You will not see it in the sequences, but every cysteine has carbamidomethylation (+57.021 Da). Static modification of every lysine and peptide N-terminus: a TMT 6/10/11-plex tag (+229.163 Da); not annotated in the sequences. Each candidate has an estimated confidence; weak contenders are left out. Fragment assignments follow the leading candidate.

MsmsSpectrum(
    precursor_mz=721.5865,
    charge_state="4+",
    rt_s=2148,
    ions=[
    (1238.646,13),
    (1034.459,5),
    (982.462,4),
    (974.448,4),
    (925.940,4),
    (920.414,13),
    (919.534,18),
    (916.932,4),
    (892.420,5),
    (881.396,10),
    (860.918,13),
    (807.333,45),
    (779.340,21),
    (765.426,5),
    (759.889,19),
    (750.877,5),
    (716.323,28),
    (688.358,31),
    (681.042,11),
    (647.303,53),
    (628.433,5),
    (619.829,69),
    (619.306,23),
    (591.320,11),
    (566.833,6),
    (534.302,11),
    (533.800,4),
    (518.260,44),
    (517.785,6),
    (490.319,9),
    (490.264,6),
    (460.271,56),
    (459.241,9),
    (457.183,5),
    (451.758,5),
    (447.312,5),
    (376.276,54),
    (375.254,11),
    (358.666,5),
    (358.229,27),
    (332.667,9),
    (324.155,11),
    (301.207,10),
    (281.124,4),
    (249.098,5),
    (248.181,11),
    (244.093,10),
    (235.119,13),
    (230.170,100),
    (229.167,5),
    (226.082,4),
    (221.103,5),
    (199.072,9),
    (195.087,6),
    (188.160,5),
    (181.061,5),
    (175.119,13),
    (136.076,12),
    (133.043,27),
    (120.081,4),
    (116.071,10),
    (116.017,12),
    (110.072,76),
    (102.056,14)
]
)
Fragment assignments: y1 +K (376.28), y5 (919.53), y5^2 (460.27), y6^2 +D (517.79), y7^2 +F (591.32), y8 +G (1238.65), y8^2 (619.83), y9^2 +H (688.36), y9^3 (459.24), y10^2 +E[Methyl] (759.89), y12^2 +SD (860.92), y14^2 +NE (982.46), b1 +A (301.21), b2 +G (358.23), b3 +C (518.26), b4 +E (647.30), b5 +C (807.33), b6 +L (920.41), b7 +N (1034.46), y3-17 (628.43), y5-17^2 (451.76), y10-18^2 (750.88), y13-17^2 (916.93), a3 (490.26), a4 (619.31), a5 (779.34), a6 (892.42), internal HG (195.09), internal NE-18 (226.08), internal NE (244.09), internal E[Methyl]H (281.12), internal HGFD (457.18), imm E (102.06), imm H (110.07), imm F (120.08), imm C(cam) (133.04), intact tag (230.17)
Putative peptide: AGCECLNESDE[Methyl]HGFDNCLRK, probability 85% or other, probability 15%
Modified residues: methylation on E11
Calculated mass: 2882.3151 Da
Share of listed intensity explained: 78%
Backbone bonds with an ion: 15 of 19
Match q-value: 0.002
Protein's organism: Mus musculus

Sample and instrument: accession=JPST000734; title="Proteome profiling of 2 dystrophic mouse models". Source species: Mus musculus. Protease used: trypsin. Acquisition: HCD on Q Exactive.